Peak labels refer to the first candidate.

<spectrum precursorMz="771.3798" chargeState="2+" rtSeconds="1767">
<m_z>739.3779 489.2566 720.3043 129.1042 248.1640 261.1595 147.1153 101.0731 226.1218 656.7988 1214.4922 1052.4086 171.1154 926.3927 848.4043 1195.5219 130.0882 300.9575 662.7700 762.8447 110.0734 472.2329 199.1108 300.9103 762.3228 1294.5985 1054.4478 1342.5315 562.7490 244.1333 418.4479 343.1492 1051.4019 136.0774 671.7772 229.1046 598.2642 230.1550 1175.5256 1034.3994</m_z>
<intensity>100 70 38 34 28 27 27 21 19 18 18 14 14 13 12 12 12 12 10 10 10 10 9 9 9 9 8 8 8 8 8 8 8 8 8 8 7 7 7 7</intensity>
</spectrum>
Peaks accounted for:
m/z 147.1153: y1+ +K
m/z 248.1640: y2+ +T
m/z 848.4043: b7+
m/z 562.7490: b9++ +M[Oxidation]E
m/z 1195.5219: b10+ +A
m/z 598.2642: b10++
m/z 1294.5985: b11+ +V
m/z 129.1042: y1-H2O+
m/z 130.0882: y1-NH3+
m/z 230.1550: y2-H2O+
m/z 739.3779: parent-CH4SO++
m/z 136.0774: imm(Y)
Plausible peptides: {"RYLNEGDM[Oxidation]EAVTK": 0.90}
Modified residues: oxidation on M8 | Formula: C64H104N18O24S | Precursor mass error: +16.8 ppm | Intensity explained: 39% | Cleavages seen: 5 of 12 | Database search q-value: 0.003 | Order not shown by the fragments: R1-D7, M8-E9

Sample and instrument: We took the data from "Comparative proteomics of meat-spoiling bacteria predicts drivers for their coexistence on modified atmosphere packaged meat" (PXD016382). Experimental condition: material: bacterial cells; medium: meat simulation medium; time: exponential growth phase. Proteins were proteolysed with trypsin. Fragmentation was carried out by HCD, with Q Exactive HF-X as the instrument.